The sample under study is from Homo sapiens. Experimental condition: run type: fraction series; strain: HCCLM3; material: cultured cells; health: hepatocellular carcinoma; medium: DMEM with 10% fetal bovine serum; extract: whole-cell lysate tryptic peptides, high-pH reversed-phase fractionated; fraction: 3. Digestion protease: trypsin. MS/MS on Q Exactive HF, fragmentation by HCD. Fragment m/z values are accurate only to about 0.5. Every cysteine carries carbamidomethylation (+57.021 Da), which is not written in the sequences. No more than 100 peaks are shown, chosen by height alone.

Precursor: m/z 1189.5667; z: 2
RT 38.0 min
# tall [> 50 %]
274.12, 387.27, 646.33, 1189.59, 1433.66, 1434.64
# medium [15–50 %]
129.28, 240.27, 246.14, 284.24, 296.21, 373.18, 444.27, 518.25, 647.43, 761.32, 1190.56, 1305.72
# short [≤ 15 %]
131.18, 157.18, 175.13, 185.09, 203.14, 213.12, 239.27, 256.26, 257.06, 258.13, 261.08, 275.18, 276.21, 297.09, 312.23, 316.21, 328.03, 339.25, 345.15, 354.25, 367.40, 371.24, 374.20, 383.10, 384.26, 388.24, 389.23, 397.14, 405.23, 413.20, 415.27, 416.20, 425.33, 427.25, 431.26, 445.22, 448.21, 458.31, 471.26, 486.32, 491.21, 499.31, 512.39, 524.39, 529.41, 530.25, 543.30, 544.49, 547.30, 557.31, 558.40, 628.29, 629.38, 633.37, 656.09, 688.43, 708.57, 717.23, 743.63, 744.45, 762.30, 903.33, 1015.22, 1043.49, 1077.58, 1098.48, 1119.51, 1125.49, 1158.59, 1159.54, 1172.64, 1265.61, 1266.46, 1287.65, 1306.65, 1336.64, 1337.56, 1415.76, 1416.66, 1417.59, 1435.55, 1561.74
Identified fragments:
246.14,a2
256.26,b2-18
257.06,b2-17
274.12,b2
373.18,y3-18
387.27,b3
388.24,b3+i
458.31,a4
486.32,b4
529.41,a5
547.30,y4
557.31,b5
628.29,y5-18
629.38,y5-17
633.37,y11^2
646.33,y5
647.43,y5+i
688.43,b6
744.45,y6-17
761.32,y6
762.30,y6+i
1077.58,y9
1172.64,a11
1265.61,y11
1266.46,y11+i
1336.64,y12
1337.56,y12+i
1415.76,b13
1416.66,y13-17
1417.59,y13-17+i
1433.66,y13
1434.64,y13+i
1561.74,y14
Plausible peptides:
* LCLVAMEKPASTNSDDVRDEK 99%
Modifications: only the fixed ones | Backbone bonds with an ion: 14 of 20 | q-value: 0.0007 | Source protein: Glucose-6-phosphate 1-dehydrogenase (G6PD, P11413) | Position in protein: 268-288 | Species: Homo sapiens | Neutral mass: 2377.119 Da